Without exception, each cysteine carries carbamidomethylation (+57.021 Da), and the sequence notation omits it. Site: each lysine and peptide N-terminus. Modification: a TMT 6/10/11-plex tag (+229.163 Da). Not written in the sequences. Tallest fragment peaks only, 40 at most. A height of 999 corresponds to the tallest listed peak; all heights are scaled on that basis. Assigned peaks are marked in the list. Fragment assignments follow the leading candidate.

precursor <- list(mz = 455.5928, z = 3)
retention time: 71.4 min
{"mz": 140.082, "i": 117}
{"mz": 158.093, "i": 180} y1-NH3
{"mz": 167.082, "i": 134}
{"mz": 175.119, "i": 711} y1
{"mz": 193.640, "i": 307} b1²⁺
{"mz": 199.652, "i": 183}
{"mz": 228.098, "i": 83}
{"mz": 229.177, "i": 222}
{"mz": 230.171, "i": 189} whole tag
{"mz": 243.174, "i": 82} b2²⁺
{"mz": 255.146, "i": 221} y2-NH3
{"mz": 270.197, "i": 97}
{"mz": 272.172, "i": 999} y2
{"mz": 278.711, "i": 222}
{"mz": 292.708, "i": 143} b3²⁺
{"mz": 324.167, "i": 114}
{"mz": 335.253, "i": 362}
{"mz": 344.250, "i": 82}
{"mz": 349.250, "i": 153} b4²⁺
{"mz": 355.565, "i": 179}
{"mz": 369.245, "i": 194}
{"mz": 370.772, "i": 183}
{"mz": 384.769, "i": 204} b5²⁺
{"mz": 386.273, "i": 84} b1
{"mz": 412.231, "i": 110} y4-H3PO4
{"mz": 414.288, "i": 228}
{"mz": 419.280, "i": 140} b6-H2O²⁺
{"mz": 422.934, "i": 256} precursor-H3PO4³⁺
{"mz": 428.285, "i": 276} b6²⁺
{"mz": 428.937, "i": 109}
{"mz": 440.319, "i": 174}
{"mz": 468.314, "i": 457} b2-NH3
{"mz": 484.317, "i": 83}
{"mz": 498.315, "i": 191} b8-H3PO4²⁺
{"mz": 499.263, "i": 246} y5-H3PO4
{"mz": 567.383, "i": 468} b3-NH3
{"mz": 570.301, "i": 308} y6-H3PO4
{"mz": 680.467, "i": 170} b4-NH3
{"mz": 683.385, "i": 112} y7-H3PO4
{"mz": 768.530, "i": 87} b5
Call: RVVLASAS(ph)PR (confidence 0.95)
Modifications: phosphorylation on S8 | Calculated mass: 1363.7540 Da | Precursor mass error: +1.9 ppm | Intensity explained: 69% | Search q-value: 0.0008 | Protein: Uncharacterized protein (1810009N02Rik, Q9D927) | Protein positions: 14-23 | Taxon: Mus musculus | Neutral mass: 1363.757 Da

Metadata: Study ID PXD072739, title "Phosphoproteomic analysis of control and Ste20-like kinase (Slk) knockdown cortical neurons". The analysed material came from Mus musculus. Sample conditions: material: cultured cortical neurons; time: 14-15 days in vitro; medium: Basal Medium Eagle with B-27, FBS, glucose, L-glutamine; extract: phosphopeptide enrichment; mixed conditions: control vector (channels 126-128C) and Slk knockdown shRNA (channels 129N-131). Digestion: trypsin. Tandem mass spectra were obtained on Q Exactive by means of HCD fragmentation.